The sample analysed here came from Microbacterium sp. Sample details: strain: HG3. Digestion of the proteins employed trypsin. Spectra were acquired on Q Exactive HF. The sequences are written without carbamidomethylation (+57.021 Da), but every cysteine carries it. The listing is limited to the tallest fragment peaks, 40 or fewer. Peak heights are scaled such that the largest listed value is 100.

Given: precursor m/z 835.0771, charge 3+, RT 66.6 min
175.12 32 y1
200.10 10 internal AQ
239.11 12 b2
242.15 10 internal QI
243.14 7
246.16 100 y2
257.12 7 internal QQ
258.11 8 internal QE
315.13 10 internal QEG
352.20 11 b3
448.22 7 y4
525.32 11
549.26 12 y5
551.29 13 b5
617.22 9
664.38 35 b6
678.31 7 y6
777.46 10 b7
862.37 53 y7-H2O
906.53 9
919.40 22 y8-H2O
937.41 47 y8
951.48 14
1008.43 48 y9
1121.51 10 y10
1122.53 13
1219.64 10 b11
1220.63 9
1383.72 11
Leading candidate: THIAQILQQEGYIAGW[Oxidation]ETSDAR
Conf.: likely
Measured neutral mass: 2502.209 Da